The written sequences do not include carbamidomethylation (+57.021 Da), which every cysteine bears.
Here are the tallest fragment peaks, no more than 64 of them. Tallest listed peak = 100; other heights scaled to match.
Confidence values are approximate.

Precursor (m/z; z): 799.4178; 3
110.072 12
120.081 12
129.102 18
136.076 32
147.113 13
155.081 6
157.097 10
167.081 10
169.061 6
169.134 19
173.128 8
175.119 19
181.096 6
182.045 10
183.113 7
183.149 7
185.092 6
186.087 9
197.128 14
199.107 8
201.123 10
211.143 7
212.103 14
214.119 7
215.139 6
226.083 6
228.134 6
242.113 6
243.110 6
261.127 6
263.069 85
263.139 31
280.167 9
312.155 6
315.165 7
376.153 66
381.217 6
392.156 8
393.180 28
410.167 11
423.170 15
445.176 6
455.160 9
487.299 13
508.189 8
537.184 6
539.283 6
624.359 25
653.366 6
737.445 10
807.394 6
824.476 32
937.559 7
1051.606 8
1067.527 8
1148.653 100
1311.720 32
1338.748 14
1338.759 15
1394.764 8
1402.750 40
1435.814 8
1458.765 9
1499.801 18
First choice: QGGPSPTVTLM(ox)YPNISLHAIQR
Chance of being right: 0.99
Modified residues: oxidation on M11; Elemental formula: C105H170N30O32S; Theoretical neutral mass: 2395.2318 Da; Cleavages seen: 12 of 21; Organism: Spodoptera frugiperda; Precursor neutral mass: 2395.232 Da
Explained peaks: 175.119 [y1], 487.299 [y4], 624.359 [y5], 737.445 [y6], 824.476 [y7], 937.559 [y8], 1051.606 [y9], 1148.653 [y10], 1311.720 [y11], 1458.765 [y12], 186.087 [b2], 243.110 [b3], 1394.764 [y12-CH4SO], 169.061 [b2-NH3], 226.083 [b3-NH3], 410.167 [b5-NH3], 807.394 [b9-H2O], 1067.527 [b11-H2O], 212.103 [internal GGP], 242.113 [internal GPS], 315.165 [internal NIS], 110.072 [H immonium], 136.076 [Y immonium]

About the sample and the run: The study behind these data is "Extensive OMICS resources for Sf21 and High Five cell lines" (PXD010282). Species listed for the study: Spodoptera frugiperda and Trichoplusia ni. Recorded for this sample: strain: Sf21; material: cells; extract: tryptic peptides, high pH reversed-phase prefractionated; method: MaxQuant Andromeda peak list, HCD FTMS. Proteolytic enzyme: trypsin. Multiply charged fragments may be listed at their singly charged m/z, since the data were charge-deconvoluted.